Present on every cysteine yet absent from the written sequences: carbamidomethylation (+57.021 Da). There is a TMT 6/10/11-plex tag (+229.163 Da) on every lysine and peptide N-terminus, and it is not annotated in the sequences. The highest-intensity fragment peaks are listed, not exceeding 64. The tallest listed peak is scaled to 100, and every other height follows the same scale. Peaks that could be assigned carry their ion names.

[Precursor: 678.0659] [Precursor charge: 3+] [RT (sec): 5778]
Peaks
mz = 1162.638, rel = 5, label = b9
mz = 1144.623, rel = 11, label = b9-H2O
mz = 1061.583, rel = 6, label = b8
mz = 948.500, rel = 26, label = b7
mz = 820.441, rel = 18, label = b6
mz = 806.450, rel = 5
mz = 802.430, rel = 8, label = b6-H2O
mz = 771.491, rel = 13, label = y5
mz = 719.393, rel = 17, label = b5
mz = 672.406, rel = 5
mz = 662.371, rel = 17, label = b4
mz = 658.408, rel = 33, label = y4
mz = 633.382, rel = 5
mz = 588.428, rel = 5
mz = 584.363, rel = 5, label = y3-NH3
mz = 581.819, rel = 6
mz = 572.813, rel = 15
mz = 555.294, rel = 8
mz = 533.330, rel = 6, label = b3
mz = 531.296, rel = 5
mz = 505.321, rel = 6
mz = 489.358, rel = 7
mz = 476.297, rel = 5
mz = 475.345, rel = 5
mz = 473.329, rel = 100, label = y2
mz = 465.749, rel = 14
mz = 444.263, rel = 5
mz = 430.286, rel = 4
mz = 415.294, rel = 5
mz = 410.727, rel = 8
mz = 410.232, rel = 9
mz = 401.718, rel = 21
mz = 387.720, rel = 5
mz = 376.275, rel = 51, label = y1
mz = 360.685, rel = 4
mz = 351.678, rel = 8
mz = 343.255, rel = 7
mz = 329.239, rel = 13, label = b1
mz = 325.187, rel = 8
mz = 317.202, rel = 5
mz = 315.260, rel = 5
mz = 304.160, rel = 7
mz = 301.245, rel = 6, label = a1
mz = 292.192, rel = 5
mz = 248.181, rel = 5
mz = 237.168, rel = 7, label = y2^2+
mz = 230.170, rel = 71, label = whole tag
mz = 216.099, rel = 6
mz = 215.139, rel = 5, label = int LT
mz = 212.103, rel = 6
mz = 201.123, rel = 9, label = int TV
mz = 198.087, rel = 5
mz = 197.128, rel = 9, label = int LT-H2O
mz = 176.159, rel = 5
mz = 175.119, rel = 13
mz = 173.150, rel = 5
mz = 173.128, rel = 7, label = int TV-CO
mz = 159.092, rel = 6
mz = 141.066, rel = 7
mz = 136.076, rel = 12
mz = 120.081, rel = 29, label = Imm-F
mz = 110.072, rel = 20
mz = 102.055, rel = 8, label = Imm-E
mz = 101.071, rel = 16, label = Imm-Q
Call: VFGEGTQLTVLGQPK
Confidence in the match: 0.99
Formula: C87[13C]8H156N20[15N]2O26; Error: -0.6 ppm; Intensity explained: 64%; Cleavages seen: 12 of 14; Peptide ends: one end was not made by the enzyme; Order not shown by the fragments: F2-G3, G12-Q13

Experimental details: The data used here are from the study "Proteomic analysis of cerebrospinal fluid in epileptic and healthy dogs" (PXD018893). Source species: Canis lupus familiaris. Recorded for this sample: material: cerebrospinal fluid. The protease here was trypsin. Run on Q Exactive Plus.